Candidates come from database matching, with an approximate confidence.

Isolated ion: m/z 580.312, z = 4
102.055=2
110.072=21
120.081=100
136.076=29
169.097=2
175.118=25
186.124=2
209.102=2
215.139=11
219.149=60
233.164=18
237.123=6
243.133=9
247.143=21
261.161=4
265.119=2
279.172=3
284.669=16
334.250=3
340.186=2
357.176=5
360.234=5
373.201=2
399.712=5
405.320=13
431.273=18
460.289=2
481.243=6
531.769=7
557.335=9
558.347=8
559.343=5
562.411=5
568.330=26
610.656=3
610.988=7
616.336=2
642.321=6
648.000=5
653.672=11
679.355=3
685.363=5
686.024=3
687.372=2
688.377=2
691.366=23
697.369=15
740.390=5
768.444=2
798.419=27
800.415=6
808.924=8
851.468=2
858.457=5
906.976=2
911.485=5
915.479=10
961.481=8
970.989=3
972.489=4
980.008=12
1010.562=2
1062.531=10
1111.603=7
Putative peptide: VFLENVIRDAVTYTEHAK(cam)R
Match confidence: 70%
Not ruled out: VFLENVIRDAVTYTEH(cam)AKR (5%); other (25%)
Same sequence; the site is what is uncertain.
Precursor neutral mass: 2317.219 Da
Annotation for the first candidate: y(1) 175.12; y(3) 431.27; y(4) 568.33; y(4)²⁺ 284.67; y(5) 697.37; y(6) 798.42; y(6)²⁺ 399.71; y(7) 961.48; y(7)²⁺ 481.24; y(8) 1062.53; y(8)²⁺ 531.77; y(13)²⁺ 808.92; y(14)²⁺ 858.46; y(15)²⁺ 915.48; y(15)³⁺ 610.66; y(17)³⁺ 691.37; y(18)³⁺ 740.39; b(2) 247.14; b(17)²⁺ 980.01; b(17)³⁺ 653.67; y(5)-H2O 679.36; y(5)-H2O²⁺ 340.19; y(13)-NH3²⁺ 800.42; y(15)-NH3²⁺ 906.98; b(6)-NH3 685.36; b(17)-H2O²⁺ 970.99; a(2) 219.15; int HA 209.10; int LE-CO 215.14; int FL-CO 233.16; int TY-CO 237.12; int LE 243.13; int FL 261.16; int TY 265.12; int LEN 357.18; imm(E) 102.06; imm(H) 110.07; imm(F) 120.08; imm(Y) 136.08

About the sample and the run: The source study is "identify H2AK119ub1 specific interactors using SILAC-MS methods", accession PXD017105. The sample under study is from Homo sapiens. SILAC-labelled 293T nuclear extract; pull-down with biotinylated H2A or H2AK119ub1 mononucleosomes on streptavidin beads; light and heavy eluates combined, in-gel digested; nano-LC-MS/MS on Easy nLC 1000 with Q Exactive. Experimental condition: strain: HEK293T; material: nuclear extract pull-down; extract: mononucleosome pull-down, in-gel digest; bait: H2AK119ub1 mononucleosome and unmodified H2A mononucleosome mixed. Digestion was done with trypsin. These are HCD spectra acquired on Q Exactive.